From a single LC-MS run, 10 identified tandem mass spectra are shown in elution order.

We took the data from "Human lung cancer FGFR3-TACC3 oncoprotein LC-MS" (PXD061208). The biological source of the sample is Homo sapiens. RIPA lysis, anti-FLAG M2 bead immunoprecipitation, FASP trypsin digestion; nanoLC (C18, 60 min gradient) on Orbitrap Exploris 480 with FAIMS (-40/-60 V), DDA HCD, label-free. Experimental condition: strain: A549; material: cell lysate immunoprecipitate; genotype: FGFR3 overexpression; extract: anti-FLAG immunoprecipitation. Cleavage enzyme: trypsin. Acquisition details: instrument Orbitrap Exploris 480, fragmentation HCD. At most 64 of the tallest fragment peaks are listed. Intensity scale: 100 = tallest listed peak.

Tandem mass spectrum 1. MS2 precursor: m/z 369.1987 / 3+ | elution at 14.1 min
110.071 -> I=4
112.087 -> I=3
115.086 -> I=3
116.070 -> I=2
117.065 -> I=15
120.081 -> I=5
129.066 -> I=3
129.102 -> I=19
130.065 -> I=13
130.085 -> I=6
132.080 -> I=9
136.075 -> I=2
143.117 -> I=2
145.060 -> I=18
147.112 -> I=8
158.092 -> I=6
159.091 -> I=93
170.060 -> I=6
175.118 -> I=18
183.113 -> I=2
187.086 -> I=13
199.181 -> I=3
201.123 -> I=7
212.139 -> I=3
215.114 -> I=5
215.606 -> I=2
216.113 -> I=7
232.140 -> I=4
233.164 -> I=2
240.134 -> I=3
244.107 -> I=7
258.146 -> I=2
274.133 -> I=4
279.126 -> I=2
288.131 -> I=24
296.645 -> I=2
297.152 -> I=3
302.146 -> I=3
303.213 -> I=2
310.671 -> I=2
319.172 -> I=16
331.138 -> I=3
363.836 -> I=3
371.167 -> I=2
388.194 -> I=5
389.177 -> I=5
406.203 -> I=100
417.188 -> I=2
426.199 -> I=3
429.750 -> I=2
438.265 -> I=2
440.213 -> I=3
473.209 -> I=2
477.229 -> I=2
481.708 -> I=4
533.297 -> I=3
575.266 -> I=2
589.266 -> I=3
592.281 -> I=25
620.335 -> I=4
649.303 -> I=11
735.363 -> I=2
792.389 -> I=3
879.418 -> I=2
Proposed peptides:
* LLSGDSTEKR: 90%
Annotation: 175.118 is y1 | 158.092 is y1-NH3 | 620.335 is y5 | 112.087 is imm. R-NH3 | 199.181 is a2 | 792.389 is y7 | 440.213 is y8(2+) | 533.297 is y4 | 310.671 is y5(2+) | 879.418 is y8 | 303.213 is y2 | 735.363 is y6 | 258.146 is y4-H2O(2+)

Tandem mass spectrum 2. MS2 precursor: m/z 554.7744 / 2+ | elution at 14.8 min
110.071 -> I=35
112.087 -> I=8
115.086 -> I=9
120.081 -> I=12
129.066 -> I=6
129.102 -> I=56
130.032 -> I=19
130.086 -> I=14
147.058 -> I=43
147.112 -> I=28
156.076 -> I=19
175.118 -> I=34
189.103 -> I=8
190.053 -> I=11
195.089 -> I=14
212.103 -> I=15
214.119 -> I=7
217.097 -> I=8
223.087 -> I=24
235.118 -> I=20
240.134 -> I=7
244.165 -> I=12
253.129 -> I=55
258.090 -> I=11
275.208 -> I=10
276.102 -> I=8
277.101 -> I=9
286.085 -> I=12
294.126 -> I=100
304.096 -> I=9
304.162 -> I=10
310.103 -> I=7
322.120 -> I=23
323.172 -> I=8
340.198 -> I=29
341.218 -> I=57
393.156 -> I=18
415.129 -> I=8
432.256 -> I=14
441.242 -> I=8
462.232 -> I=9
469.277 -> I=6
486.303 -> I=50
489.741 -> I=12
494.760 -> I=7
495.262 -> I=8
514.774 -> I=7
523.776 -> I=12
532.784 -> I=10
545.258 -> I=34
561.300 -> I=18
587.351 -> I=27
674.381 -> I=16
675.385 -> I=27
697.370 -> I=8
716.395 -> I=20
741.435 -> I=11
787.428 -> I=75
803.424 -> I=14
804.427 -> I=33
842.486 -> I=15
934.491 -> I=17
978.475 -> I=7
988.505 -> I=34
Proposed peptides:
* C[+71.0371]FAETPNKK: 90%
Annotation: 294.126 is a2 | 787.428 is y7 | 129.102 is y1-H2O | 486.303 is y4 | 147.058 is a1 | 340.198 is internal PNK | 147.112 is y1 | 587.351 is y5 | 322.120 is b2 | 716.395 is y6 | 393.156 is b3 | 934.491 is y8 | 130.086 is y1-NH3 | 120.081 is imm. F | 275.208 is y2 | 441.242 is internal TPNK | 469.277 is y4-NH3

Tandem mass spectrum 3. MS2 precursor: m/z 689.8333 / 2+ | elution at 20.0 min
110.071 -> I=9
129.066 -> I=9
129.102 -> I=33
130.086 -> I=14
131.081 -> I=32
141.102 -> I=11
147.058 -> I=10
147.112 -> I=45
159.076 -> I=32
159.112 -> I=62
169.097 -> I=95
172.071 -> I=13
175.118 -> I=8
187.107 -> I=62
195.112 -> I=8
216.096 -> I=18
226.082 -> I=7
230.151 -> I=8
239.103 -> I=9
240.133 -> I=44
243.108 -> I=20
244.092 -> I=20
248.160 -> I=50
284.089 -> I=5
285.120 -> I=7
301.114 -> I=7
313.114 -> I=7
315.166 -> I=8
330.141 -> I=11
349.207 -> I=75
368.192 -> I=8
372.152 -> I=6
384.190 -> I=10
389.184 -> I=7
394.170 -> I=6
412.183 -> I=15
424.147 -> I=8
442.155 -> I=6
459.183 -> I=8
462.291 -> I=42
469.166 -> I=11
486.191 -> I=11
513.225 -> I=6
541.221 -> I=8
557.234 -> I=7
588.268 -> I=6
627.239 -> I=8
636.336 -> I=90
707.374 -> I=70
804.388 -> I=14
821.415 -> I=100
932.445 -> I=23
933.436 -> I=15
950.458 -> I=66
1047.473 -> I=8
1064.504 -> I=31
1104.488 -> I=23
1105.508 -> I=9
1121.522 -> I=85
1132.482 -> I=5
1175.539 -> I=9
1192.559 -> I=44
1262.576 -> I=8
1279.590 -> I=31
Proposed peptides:
* VSAGNENAC[+71.0371]LTTK: 90%
Annotation: 821.415 is y7 | 169.097 is b2-H2O | 636.336 is y5 | 1121.522 is y10 | 349.207 is y3 | 707.374 is y6 | 950.458 is y8 | 159.112 is a2 | 187.107 is b2 | 248.160 is y2 | 147.112 is y1 | 240.133 is b3-H2O | 1192.559 is y11 | 462.291 is y4 | 129.102 is y1-H2O | 159.076 is internal SA | 131.081 is internal SA-CO | 1064.504 is y9 | 1279.590 is y12 | 932.445 is y8-H2O | 1104.488 is y10-NH3 | 244.092 is internal NE | 243.108 is internal AGN | 216.096 is internal SAG | 412.183 is b5-NH3 | 933.436 is y8-NH3 | 804.388 is y7-NH3 | 130.086 is y1-NH3 | 172.071 is internal GN | 330.141 is internal SAGN | 129.066 is internal AG | 1175.539 is y11-NH3 | 541.221 is b6-NH3 | 230.151 is a3 | 315.166 is b4 | 1047.473 is y9-NH3 | 389.184 is internal C[+71.0371]LT | 301.114 is internal GNE | 226.082 is internal NE-H2O | 372.152 is internal AGNE | 588.268 is y11-NH3(2+)

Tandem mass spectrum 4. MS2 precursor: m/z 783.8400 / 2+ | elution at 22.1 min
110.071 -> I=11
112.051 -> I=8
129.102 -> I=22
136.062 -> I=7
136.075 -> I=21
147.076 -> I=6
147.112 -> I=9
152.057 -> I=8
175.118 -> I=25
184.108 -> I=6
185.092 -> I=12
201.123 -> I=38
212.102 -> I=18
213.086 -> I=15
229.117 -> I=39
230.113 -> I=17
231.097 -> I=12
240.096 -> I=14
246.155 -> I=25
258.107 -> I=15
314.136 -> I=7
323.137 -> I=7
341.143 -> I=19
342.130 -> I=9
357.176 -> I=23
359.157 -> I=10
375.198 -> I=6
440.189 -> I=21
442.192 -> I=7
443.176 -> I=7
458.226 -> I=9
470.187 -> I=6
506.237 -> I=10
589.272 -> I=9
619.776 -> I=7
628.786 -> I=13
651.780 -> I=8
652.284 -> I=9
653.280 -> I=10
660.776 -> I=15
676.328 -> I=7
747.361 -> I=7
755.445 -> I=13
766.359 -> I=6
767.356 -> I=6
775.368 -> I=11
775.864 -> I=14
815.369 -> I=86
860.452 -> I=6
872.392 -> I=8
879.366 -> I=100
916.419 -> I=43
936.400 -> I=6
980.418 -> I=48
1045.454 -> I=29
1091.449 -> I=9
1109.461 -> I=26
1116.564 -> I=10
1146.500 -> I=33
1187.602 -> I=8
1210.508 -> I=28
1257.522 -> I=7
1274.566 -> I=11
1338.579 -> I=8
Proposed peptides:
* VEQTETPEM[+15.9949]MEAR: 90%
* VEQTETPEMM[+15.9949]EAR: 5%
Too few site-determining ions to place the modification firmly.
Annotation for the first candidate: 879.366 is y7 | 815.369 is y7-CH4SO | 980.418 is y8 | 916.419 is y8-CH4SO | 229.117 is b2 | 201.123 is a2 | 1045.454 is y9-CH4SO | 1210.508 is y10 | 1109.461 is y9 | 246.155 is y2 | 175.118 is y1 | 357.176 is b3 | 440.189 is y7(2+) | 341.143 is internal EQT-H2O | 212.102 is internal QT-H2O | 230.113 is internal QT | 660.776 is y11-H2O(2+) | 258.107 is internal EQ | 213.086 is internal TE-H2O | 240.096 is internal EQ-H2O | 231.097 is internal TE | 1274.566 is y11-CH4SO | 506.237 is y4 | 359.157 is internal EQT | 653.280 is y5 | 589.272 is y5-CH4SO | 458.226 is b4 | 1091.449 is y9-H2O | 1338.579 is y11 | 1257.522 is b11-CH4SO | 767.356 is b7-H2O | 375.198 is y3

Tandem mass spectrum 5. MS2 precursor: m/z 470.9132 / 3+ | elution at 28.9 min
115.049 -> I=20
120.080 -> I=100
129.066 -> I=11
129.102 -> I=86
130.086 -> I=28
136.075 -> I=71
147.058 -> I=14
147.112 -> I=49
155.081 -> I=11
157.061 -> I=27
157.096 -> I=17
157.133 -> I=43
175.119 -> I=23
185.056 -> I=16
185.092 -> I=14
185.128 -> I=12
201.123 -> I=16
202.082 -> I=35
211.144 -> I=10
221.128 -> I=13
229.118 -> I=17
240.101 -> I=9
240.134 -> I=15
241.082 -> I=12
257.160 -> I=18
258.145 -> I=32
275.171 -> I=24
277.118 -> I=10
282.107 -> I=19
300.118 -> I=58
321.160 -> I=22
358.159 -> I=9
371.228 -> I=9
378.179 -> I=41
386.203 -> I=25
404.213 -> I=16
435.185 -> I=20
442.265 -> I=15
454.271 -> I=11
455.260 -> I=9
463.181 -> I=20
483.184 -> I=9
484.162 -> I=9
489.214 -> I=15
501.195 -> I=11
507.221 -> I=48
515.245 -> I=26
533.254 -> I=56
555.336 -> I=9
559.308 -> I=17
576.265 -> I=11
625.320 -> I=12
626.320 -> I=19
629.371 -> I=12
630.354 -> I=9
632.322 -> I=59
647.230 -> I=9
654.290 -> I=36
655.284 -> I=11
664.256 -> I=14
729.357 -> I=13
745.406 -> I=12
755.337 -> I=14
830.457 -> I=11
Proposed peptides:
* ALKEITTFEGC[+71.0371]K: 90%
Annotation: 120.080 is imm. F | 129.102 is y1-H2O | 147.112 is y1 | 507.221 is y4 | 157.133 is a2 | 378.179 is y3 | 654.290 is y5 | 130.086 is y1-NH3 | 321.160 is y2 | 435.185 is internal TFEG | 489.214 is y4-H2O | 442.265 is b4 | 755.337 is y6 | 185.128 is b2 | 371.228 is internal LKE
Likely interfering peptide: SNPSDYLVEEQK [z=3] - 202.082 is b2 | 275.171 is y2 | 404.213 is y3 | 501.195 is b5 | 533.254 is y4 | 632.322 is y5 | 664.256 is b6 | 745.406 is y6

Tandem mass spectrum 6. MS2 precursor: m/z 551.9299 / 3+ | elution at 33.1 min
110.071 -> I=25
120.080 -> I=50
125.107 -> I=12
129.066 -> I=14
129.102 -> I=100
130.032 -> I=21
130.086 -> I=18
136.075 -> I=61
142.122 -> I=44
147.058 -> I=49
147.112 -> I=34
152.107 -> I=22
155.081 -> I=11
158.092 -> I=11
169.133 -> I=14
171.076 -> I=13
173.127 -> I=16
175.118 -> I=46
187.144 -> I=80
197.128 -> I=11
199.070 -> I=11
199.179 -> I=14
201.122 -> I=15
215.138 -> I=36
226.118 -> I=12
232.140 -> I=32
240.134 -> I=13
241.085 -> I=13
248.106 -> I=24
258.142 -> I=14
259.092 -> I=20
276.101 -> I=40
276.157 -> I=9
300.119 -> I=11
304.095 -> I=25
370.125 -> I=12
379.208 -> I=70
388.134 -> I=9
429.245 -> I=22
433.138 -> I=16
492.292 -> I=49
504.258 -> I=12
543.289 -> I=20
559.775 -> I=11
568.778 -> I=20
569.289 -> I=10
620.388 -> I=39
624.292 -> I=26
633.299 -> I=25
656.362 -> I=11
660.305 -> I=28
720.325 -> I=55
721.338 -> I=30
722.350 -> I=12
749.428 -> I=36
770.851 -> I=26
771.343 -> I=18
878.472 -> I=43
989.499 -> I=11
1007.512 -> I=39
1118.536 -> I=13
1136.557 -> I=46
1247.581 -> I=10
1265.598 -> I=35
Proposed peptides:
* LTC[+71.0371]EEEEEKIFGR: 90%
Annotation: 187.144 is a2 | 379.208 is y3 | 720.325 is y11(2+) | 120.080 is imm. F | 492.292 is y4 | 175.118 is y1 | 1136.557 is y9 | 878.472 is y7 | 276.101 is internal TC[+71.0371] | 1007.512 is y8 | 620.388 is y5 | 215.138 is b2 | 749.428 is y6 | 1265.598 is y10 | 232.140 is y2 | 770.851 is y12(2+) | 624.292 is y10-H2O(2+) | 304.095 is internal C[+71.0371]E | 633.299 is y10(2+) | 248.106 is internal TC[+71.0371]-CO | 568.778 is y9(2+) | 259.092 is internal EE | 433.138 is internal C[+71.0371]EE | 258.142 is internal EK | 240.134 is internal EK-H2O | 1118.536 is y9-H2O | 504.258 is y8(2+) | 370.125 is internal EEE-H2O | 197.128 is b2-H2O | 158.092 is y1-NH3 | 989.499 is y8-H2O | 559.775 is y9-H2O(2+) | 1247.581 is y10-H2O | 388.134 is internal EEE

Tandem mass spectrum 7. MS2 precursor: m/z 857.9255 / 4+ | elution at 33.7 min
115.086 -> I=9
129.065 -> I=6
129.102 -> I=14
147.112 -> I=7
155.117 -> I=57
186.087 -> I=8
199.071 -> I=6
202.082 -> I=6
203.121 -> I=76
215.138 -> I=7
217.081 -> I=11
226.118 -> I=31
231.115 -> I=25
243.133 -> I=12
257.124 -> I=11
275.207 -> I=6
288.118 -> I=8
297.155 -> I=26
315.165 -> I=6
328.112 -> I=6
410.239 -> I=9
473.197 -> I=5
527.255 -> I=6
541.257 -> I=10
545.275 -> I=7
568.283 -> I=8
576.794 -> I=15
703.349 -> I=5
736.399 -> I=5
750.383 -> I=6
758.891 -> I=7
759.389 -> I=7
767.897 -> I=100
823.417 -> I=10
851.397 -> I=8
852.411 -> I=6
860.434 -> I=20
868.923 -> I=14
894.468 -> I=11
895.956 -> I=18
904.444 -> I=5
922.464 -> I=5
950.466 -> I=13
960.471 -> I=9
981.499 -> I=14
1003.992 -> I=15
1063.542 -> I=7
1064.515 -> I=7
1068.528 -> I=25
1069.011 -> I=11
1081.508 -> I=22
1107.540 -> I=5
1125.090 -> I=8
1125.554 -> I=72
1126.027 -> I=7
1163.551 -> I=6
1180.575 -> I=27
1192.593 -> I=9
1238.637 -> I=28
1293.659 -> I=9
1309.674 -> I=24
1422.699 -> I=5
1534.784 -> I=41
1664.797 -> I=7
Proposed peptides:
* VMSNLVEHNGVLESEAGQPQALGSSGTC[+71.0371]SSLKK: 90%
Annotation: 767.897 is y15(2+) | 203.121 is a2 | 1125.554 is y11 | 1534.784 is y15 | 226.118 is internal QP | 1238.637 is y12 | 1180.575 is b11 | 297.155 is internal PQA | 231.115 is b2 | 1068.528 is y10 | 1309.674 is y13 | 1081.508 is b10 | 860.434 is y17(2+) | 895.956 is y18(2+) | 1003.992 is y20(2+) | 129.102 is y1-H2O | 981.499 is y9 | 243.133 is internal LE | 217.081 is internal ES | 894.468 is y8 | 257.124 is internal AGQ | 823.417 is y16-NH3(2+) | 541.257 is b10(2+) | 410.239 is internal PQAL | 960.471 is y19(2+) | 1293.659 is b12 | 288.118 is internal SEA | 186.087 is internal GQ | 545.275 is b5 | 759.389 is y15-NH3(2+) | 147.112 is y1 | 215.138 is internal LE-CO | 758.891 is y15-H2O(2+) | 315.165 is internal SNL | 1163.551 is b11-NH3 | 199.071 is internal ES-H2O | 202.082 is internal SN | 129.065 is internal AG | 275.207 is y2 | 1422.699 is b13 | 736.399 is y6 | 1107.540 is y11-H2O

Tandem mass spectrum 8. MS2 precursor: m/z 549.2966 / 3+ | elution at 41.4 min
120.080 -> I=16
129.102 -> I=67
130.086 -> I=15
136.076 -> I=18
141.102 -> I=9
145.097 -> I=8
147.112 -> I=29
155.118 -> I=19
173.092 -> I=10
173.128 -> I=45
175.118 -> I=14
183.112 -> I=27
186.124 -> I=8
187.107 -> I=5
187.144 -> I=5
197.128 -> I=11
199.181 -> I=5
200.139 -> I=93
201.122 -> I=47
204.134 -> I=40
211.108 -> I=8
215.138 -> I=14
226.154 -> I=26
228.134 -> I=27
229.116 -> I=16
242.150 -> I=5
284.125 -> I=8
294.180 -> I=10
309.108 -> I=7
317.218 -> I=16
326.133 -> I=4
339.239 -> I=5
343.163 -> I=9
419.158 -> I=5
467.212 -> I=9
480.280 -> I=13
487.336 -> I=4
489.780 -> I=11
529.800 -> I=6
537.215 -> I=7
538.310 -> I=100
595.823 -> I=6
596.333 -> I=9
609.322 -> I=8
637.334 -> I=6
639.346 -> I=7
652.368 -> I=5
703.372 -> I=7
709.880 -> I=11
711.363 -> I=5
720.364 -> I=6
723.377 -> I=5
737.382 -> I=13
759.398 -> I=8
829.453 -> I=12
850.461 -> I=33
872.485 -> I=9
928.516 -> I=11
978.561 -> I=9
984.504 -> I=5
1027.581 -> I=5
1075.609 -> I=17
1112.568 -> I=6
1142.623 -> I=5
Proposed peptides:
* NLDIDPKLQEYLGK: 99%
Annotation: 538.310 is y9(2+) | 200.139 is a2 | 129.102 is y1-H2O | 201.122 is internal LD-CO | 204.134 is y2 | 850.461 is y7 | 147.112 is y1 | 228.134 is b2 | 226.154 is internal PK | 136.076 is imm. Y | 1075.609 is y9 | 229.116 is internal LD | 317.218 is y3 | 130.086 is y1-NH3 | 737.382 is y6 | 480.280 is y4 | 709.880 is y12(2+) | 489.780 is y8(2+) | 978.561 is y8 | 343.163 is b3 | 759.398 is internal PKLQEY | 609.322 is y5 | 211.108 is b2-NH3 | 186.124 is y2-H2O | 529.800 is y9-NH3(2+) | 595.823 is y10(2+) | 339.239 is internal PKL | 242.150 is internal LQ | 652.368 is y11(2+) | 187.107 is y2-NH3 | 326.133 is b3-NH3

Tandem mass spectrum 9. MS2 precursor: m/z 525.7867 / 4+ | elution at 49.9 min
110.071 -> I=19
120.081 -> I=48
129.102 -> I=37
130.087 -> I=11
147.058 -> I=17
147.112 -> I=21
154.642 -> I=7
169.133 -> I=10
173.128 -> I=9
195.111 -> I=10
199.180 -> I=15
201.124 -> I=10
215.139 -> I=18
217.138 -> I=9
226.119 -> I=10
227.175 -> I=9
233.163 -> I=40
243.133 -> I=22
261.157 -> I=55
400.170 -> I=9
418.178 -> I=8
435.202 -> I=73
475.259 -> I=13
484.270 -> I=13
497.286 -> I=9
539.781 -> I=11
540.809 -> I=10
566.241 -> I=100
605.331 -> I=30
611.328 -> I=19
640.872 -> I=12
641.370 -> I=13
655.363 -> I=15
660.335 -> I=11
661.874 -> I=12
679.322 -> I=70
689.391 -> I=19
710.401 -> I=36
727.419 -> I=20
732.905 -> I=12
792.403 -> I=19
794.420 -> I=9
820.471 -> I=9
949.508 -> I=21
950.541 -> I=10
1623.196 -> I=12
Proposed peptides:
* FLVHNVKELEVLLMC[+71.0371]NK: 90%
Annotation: 566.241 is y4 | 435.202 is y3 | 679.322 is y5 | 261.157 is b2 | 120.081 is imm. F | 233.163 is a2 | 129.102 is y1-H2O | 710.401 is b6 | 605.331 is b10(2+) | 243.133 is internal EL | 147.112 is y1 | 949.508 is b8-H2O | 110.071 is imm. H | 611.328 is b5 | 792.403 is y6 | 215.139 is internal EL-CO | 199.180 is internal LL-CO | 484.270 is b8(2+) | 475.259 is b8-H2O(2+) | 130.087 is y1-NH3 | 540.809 is b9(2+) | 497.286 is b4 | 820.471 is b7-H2O | 227.175 is internal LL | 418.178 is y3-NH3

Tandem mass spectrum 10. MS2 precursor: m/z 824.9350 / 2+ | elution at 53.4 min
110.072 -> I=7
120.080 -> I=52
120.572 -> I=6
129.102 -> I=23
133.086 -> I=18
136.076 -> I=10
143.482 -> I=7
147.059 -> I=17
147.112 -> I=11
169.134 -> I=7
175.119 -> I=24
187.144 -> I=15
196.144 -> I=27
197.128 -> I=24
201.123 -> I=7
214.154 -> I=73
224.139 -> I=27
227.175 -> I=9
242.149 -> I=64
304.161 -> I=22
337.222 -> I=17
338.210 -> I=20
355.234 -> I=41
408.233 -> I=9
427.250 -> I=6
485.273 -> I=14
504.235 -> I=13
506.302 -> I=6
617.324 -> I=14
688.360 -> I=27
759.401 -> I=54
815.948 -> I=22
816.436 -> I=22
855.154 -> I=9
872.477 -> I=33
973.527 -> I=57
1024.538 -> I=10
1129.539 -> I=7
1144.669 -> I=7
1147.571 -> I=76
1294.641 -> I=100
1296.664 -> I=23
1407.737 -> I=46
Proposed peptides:
* QLIFC[+71.0371]TLAALAEER: 90%
Annotation: 1294.641 is y11 | 1147.571 is y10 | 214.154 is a2 | 242.149 is b2 | 973.527 is y9 | 759.401 is y7 | 120.080 is imm. F | 1407.737 is y12 | 355.234 is b3 | 872.477 is y8 | 688.360 is y6 | 224.139 is b2-H2O | 175.119 is y1 | 304.161 is y2 | 338.210 is b3-NH3 | 337.222 is b3-H2O | 617.324 is y5 | 485.273 is b4-NH3 | 504.235 is y4 | 227.175 is internal LI